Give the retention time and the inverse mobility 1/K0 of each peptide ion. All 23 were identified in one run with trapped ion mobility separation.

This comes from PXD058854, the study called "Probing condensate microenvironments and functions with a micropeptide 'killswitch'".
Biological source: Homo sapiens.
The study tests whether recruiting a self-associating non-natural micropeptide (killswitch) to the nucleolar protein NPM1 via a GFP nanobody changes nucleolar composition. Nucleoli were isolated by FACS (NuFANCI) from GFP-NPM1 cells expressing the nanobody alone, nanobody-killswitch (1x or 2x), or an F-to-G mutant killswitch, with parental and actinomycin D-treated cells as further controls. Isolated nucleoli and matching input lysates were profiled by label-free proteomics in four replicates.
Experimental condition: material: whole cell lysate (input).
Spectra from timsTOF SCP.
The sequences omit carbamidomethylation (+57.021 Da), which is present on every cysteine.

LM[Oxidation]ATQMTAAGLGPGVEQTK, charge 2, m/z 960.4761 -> 1/K0 1.161, RT 32.0 min
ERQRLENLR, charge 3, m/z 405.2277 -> 1/K0 0.726, RT 12.4 min
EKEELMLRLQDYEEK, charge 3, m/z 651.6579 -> 1/K0 0.884, RT 34.3 min
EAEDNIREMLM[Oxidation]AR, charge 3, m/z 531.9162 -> 1/K0 0.815, RT 34.2 min
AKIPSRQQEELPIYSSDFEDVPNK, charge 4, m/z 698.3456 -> 1/K0 0.962, RT 35.6 min
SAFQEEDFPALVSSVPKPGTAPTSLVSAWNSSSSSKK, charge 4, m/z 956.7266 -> 1/K0 1.216, RT 51.7 min
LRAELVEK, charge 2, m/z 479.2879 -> 1/K0 0.850, RT 17.1 min
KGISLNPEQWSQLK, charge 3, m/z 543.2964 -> 1/K0 0.805, RT 40.0 min
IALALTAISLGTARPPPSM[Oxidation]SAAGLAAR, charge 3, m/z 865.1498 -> 1/K0 1.091, RT 48.2 min
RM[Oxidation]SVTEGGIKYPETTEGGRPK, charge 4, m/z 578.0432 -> 1/K0 0.887, RT 17.3 min
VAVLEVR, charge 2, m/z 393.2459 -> 1/K0 0.764, RT 25.8 min
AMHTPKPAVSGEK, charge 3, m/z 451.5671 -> 1/K0 0.820, RT 12.5 min
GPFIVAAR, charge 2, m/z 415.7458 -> 1/K0 0.748, RT 27.7 min
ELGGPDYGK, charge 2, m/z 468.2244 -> 1/K0 0.798, RT 15.3 min
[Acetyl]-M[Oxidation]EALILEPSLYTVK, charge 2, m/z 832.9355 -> 1/K0 1.153, RT 54.7 min
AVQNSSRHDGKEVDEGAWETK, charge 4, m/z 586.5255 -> 1/K0 0.872, RT 14.4 min
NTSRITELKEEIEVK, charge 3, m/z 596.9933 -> 1/K0 0.880, RT 28.8 min
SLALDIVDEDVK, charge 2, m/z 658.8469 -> 1/K0 0.975, RT 41.9 min
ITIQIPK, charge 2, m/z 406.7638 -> 1/K0 0.755, RT 33.4 min
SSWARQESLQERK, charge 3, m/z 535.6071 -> 1/K0 0.829, RT 14.3 min
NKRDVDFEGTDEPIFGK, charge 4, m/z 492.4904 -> 1/K0 0.807, RT 30.5 min
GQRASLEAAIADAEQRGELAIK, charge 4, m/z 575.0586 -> 1/K0 0.827, RT 42.5 min
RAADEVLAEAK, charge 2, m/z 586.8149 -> 1/K0 0.896, RT 18.1 min